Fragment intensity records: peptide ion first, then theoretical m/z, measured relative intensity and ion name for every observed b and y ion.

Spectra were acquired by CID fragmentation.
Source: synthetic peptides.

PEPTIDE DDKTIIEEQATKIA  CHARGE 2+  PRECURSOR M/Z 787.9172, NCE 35
231.06 1 b(2)
331.23 3 y(3)
359.16 4 b(3)
408.21 1 b(7)^2
432.28 2 y(4)
445.23 1 y(8)^2
460.20 5 b(4)
503.32 2 y(5)
536.76 1 b(9)^2
558.32 3 y(10)^2
572.28 1 b(10)^2
573.29 12 b(5)
622.80 2 b(11)^2
631.38 3 y(6)
672.89 15 y(12)^2
686.37 44 b(6)
686.85 44 b(12)^2
730.40 23 y(13)^2
743.39 100 b(13)^2
760.42 9 y(7)
815.41 8 b(7)
889.46 13 y(8)
944.46 6 b(8)
1002.55 19 y(9)
1072.52 5 b(9)
1115.63 9 y(10)
1143.55 8 b(10)
1216.68 10 y(11)
1244.60 19 b(11)
1344.77 1 y(12)
1372.70 8 b(12)

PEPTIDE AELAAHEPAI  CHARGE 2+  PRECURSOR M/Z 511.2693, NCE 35
201.09 33 b(2)
203.14 4 y(2)
283.65 1 y(5)^2
297.16 1 b(6)^2
300.19 15 y(3)
314.17 20 b(3)
354.69 1 y(7)^2
361.68 1 b(7)^2
385.21 12 b(4)
410.20 14 b(8)^2
411.23 53 y(8)^2
429.23 7 y(4)
445.72 79 b(9)^2
456.25 5 b(5)
475.75 3 y(9)^2
566.29 12 y(5)
593.30 10 b(6)
637.33 33 y(6)
708.37 47 y(7)
722.35 26 b(7)
819.40 8 b(8)
821.45 55 y(8)
890.44 100 b(9)
950.49 1 y(9)

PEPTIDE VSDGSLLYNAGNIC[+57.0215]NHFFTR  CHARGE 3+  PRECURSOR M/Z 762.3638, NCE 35
212.12 1 y(3)^2
276.17 5 y(2)
302.13 6 b(3)
354.18 7 y(5)^2
359.16 8 b(4)
411.21 11 y(6)^2
423.24 20 y(3)
446.19 8 b(5)
491.22 25 y(7)^2
559.27 25 b(6)
570.30 18 y(4)
604.79 26 y(9)^2
633.30 76 y(10)^2
672.36 69 b(7)
707.36 44 y(5)
725.84 100 y(12)^2
821.41 15 y(6)
835.42 26 b(8)
858.39 14 b(16)^2
931.93 13 b(17)^2
963.97 53 y(16)^2
981.44 18 y(7)
1005.46 10 b(18)^2
1020.50 29 b(10)
1055.99 10 b(19)^2
1077.52 14 b(11)
1191.56 26 b(12)
1304.65 1 b(13)
1336.62 4 y(11)
1450.66 1 y(12)

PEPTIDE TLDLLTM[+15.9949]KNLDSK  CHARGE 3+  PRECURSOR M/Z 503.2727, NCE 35
147.11 1 y(1)
175.09 1 y(3)^2
215.14 7 b(2)
231.63 1 y(4)^2
234.14 6 y(2)
330.17 2 b(3)
349.17 2 y(3)
352.70 1 y(6)^2
426.22 1 y(7)^2
443.25 1 b(4)
462.26 3 y(4)
466.76 1 b(8)^2
476.74 3 y(8)^2
523.78 1 b(9)^2
533.28 4 y(9)^2
556.33 1 b(5)
576.30 1 y(5)
580.32 1 b(10)^2
589.83 7 y(10)^2
637.84 9 b(11)^2
647.34 100 y(11)^2
657.38 1 b(6)
681.35 2 b(12)^2
703.88 5 y(12)^2
704.39 5 y(6)
804.42 1 b(7)
851.43 1 y(7)
932.51 1 b(8)
952.48 1 y(8)
1046.56 1 b(9)

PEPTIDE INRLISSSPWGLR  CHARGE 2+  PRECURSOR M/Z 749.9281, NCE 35
228.13 6 b(2)
288.20 19 y(2)
345.22 33 y(3)
349.22 8 b(6)^2
358.20 7 y(6)^2
384.24 36 b(3)
436.25 10 b(8)^2
445.23 17 y(8)^2
484.78 9 b(9)^2
497.32 13 b(4)
531.30 30 y(4)
558.31 25 y(10)^2
606.33 16 b(11)^2
610.40 38 b(5)
628.36 50 y(5)
636.36 100 y(11)^2
662.87 22 b(12)^2
693.39 48 y(12)^2
697.44 48 b(6)
715.39 62 y(6)
784.47 21 b(7)
802.42 36 y(7)
871.50 38 b(8)
889.45 94 y(8)
968.55 4 b(9)
1002.54 60 y(9)
1115.62 79 y(10)
1154.63 17 b(10)
1211.65 17 b(11)
1324.74 39 b(12)

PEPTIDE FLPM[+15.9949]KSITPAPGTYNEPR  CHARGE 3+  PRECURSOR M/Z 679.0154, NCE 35
201.11 1 y(3)^2
258.13 1 y(4)^2
261.16 8 b(2)
272.17 8 y(2)
358.21 1 b(3)
390.19 1 y(6)^2
401.21 2 y(3)
417.23 1 b(7)^2
467.22 76 y(8)^2
467.76 29 b(8)^2
505.25 2 b(4)
515.26 5 y(4)
516.28 2 b(9)^2
551.27 100 y(10)^2
551.80 100 b(10)^2
600.33 5 b(11)^2
601.79 19 y(11)^2
628.84 3 b(12)^2
633.34 4 b(5)
658.34 6 y(12)^2
679.36 1 b(13)^2
701.85 2 y(13)^2
720.37 2 b(6)
760.89 2 b(14)^2
765.90 2 y(14)^2
779.37 4 y(6)
817.92 3 b(15)^2
833.46 8 b(7)
836.39 7 y(7)
839.42 3 y(15)^2
882.44 6 b(16)^2
930.96 1 b(17)^2
933.44 47 y(8)
934.51 55 b(8)
944.49 2 y(17)^2
1004.48 3 y(9)
1031.56 1 b(9)
1101.53 13 y(10)
1102.60 35 b(10)
1202.58 1 y(11)
1256.67 1 b(12)

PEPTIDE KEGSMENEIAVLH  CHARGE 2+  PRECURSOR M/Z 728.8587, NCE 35
258.14 1 b(2)
269.16 19 y(2)
315.17 1 b(3)
341.20 1 y(6)^2
368.23 8 y(3)
398.22 1 y(7)^2
402.20 1 b(4)
439.27 11 y(4)
453.19 1 b(8)^2
509.73 1 b(9)^2
528.26 2 y(9)^2
533.24 2 b(5)
545.25 4 b(10)^2
552.35 9 y(5)
571.78 1 y(10)^2
594.78 5 b(11)^2
600.29 1 y(11)^2
651.32 3 b(12)^2
662.28 8 b(6)
664.81 6 y(12)^2
681.39 3 y(6)
776.32 2 b(7)
795.44 12 y(7)
905.37 9 b(8)
924.48 8 y(8)
1018.45 15 b(9)
1055.52 6 y(9)
1089.49 20 b(10)
1142.55 2 y(10)
1188.56 60 b(11)
1199.57 15 y(11)
1301.64 100 b(12)
1328.62 16 y(12)